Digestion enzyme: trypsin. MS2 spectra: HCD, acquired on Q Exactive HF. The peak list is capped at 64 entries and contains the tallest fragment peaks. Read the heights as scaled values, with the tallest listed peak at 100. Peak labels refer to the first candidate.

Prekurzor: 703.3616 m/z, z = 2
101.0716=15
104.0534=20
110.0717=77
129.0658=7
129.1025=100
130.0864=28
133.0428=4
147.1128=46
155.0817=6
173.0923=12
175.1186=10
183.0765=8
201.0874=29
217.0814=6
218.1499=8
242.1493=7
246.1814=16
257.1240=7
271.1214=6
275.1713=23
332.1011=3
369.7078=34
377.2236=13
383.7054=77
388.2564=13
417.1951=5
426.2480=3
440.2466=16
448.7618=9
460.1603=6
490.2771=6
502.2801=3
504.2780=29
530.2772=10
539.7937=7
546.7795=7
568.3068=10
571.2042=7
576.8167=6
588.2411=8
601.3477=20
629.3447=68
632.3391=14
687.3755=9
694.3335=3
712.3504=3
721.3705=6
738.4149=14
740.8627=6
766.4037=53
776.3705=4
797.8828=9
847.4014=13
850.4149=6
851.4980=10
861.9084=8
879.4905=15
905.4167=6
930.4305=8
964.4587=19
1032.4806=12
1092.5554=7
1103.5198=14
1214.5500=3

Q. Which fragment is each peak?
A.
  147.1128 y1+
  246.1814 y2+
  377.2236 y3+
  721.3705 y6+
  850.4149 y7+
  964.4587 y8+
  1092.5554 y9+
  546.7795 y9++
  201.0874 b2+
  930.4305 b8+
  129.1025 y1-H2O+
  130.0864 y1-NH3+
  417.1951 y7-NH3++
  183.0765 b2-H2O+
  173.0923 a2+
  104.0534 imm M

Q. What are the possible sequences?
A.
* EAIKNEMNVMVK (prob. 99%)

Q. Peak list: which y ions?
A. y1, y2, y3, y6, y7, y8 and y9.

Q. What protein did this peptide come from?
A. Inositol-1-monophosphatase (IMPA1, A0ABI7W7E2), residues 65 to 76.

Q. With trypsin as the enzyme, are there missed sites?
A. The count is 1, after K4.